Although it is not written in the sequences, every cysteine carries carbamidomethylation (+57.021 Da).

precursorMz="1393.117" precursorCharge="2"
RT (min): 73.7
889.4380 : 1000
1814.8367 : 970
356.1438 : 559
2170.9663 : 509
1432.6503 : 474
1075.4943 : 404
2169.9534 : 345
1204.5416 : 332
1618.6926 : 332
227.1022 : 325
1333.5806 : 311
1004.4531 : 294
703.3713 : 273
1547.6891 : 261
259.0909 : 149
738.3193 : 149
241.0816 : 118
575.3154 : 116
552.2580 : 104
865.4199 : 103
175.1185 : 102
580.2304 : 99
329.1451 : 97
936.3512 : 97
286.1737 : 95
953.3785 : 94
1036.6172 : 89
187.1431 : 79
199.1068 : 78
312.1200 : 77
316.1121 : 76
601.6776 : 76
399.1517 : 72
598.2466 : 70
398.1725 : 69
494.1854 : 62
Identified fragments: 889.4380 (y8), 1814.8367 (y17), 356.1438 (internal PEE), 2170.9663 (y20 isotope), 1432.6503 (y13), 1075.4943 (y10), 2169.9534 (y20), 1204.5416 (y11), 1618.6926 (y15), 227.1022 (internal PE), 1333.5806 (y12), 1004.4531 (y9), 703.3713 (y6), 1547.6891 (y14), 259.0909 (internal EE), 241.0816 (internal EE-H2O), 575.3154 (y5), 175.1185 (y1), 329.1451 (b3), 953.3785 (b9-H2O), 199.1068 (internal TP), 312.1200 (b3-NH3), 316.1121 (internal EEG), 598.2466 (b6-H2O)
Top candidate: QAEEGTPEEPVADVEEADGEQGTLER, near certain, 99%
Share of listed intensity explained: 87%
Bonds covered: 14 of 25
Protein: Apolipoprotein C-II (LOC106605686, A0A1S3RXS9)
Protein's organism: Salmo salar
Measured neutral mass: 2784.219 Da
Order not fixed by the main ion series: Q1-E3, E4-T6, P7-E9, P10-V11, G19-E20, G22-E25

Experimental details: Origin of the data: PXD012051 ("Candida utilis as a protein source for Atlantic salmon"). The sample comes from Salmo salar. Sample conditions: material: blood plasma. Proteins were subjected to digestion with trypsin. Run on Q Exactive.